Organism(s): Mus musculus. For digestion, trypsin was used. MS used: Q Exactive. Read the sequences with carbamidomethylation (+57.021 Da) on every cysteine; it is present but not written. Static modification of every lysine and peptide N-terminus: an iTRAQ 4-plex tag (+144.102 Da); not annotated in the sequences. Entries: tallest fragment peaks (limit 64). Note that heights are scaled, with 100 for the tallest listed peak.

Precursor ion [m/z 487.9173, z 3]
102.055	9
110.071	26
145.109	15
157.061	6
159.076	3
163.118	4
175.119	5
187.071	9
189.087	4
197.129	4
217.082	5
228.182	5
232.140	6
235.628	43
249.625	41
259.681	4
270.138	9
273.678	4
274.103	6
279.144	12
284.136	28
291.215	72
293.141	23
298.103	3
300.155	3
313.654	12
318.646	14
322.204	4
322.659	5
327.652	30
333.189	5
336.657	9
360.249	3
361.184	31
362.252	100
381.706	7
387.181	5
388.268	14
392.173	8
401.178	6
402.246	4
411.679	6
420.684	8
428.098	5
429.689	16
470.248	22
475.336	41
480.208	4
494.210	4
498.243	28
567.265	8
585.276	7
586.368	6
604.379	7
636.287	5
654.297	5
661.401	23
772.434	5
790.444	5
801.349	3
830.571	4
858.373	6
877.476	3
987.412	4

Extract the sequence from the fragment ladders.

For precursor m/z 487.9173 and charge 3+: neutral mass 1460.730 Da.

From a start of water plus a proton (19.018), the y ions read from the C-terminal end:
y1 291.215: +272.197 = K(+144.10)
y2 362.252: +71.037 = A
y3 475.336: +113.084 = L/I
y4 604.379: +129.043 = E
y5 661.401: +57.022 = G
y6 790.444: +129.043 = E
y7 877.476: +87.032 = S
From the final y ion to the whole peptide (MH+): 584.26 = an unresolved gap

b ladder, read from the N-terminal end, beginning with a proton (1.007):
b1 232.140: +231.133 = S with the terminal +144.10
b2 361.184: +129.044 = E
b3 498.243: +137.059 = H
b4 585.276: +87.033 = S
b6 801.349: +216.073 = a gap (could be D + T, or E + S, in either order)
b7 858.373: +57.024 = G
b8 987.412: +129.039 = E
Beyond the last b ion, up to the whole peptide (MH+, less water): 456.31 = an unresolved gap

The spectrum matches SEHSSEGELAK, whose calculated mass is 1460.735 Da. Note that the steps do not separate L from I.

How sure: very strong
Assignments: y1 291.215 | y2 362.252 | y3 475.336 | y4 604.379 | y5 661.401 | y6 790.444 | y7 877.476 | b1 232.140 | b2 361.184 | b3 498.243 | b3++ 249.625 | b4 585.276 | b4++ 293.141 | b5++ 336.657 | b6 801.349 | b6++ 401.178 | b7 858.373 | b7++ 429.689 | b8 987.412 | b8++ 494.210 | y4-H2O 586.368 | y6-H2O 772.434 | b4-H2O 567.265 | b4-H2O++ 284.136 | b5-H2O 654.297 | b5-H2O++ 327.652 | b6-H2O++ 392.173 | b7-H2O++ 420.684 | a2 333.189 | a3 470.248 | internal EG-CO 159.076 | internal EG 187.071 | internal SE-CO 189.087 | internal SE 217.082 | internal SEG 274.103 | internal GEL 300.155 | imm. E 102.055 | imm. H 110.071 | tag ion 145.109